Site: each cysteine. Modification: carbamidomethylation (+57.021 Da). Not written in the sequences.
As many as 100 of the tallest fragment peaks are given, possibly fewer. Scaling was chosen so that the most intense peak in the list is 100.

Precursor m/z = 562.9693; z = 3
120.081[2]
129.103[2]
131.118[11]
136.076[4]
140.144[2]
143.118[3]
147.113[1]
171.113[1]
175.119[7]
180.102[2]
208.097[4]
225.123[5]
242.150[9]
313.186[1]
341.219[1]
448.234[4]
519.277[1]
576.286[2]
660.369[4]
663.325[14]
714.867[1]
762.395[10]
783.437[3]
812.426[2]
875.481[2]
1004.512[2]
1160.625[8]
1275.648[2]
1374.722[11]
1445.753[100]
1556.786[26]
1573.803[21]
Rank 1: LQAVDREIVSQCIR (firm)
Mods: only the fixed ones
Molecular formula: C70H123N23O23S
Calculated mass: 1685.8883 Da
Error: -1.3 ppm
Share of listed intensity explained: 86%
Bond coverage: 12 of 13
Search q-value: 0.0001
Observed mass: 1685.886 Da
Order not shown by the fragments: C12-I13
Fragment ions: int AV-CO at 143.118 | int AV at 171.113 | y1 at 175.119 | b2-NH3 at 225.123 | b2 at 242.150 | b3 at 313.186 | y3 at 448.234 | y4 at 576.286 | y5 at 663.325 | y12-NH3 2+ at 714.867 | y6 at 762.395 | b7 at 812.426 | y7 at 875.481 | y8 at 1004.512 | y9 at 1160.625 | y10 at 1275.648 | y11 at 1374.722 | y12 at 1445.753 | y13-NH3 at 1556.786 | y13 at 1573.803

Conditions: The origin of the sample is Verticillium dahliae JR2. Digestion was done with trypsin. The peptides were measured on Q Exactive HF. Where isotope peaks gave a fragment's charge, it was converted to its singly charged m/z.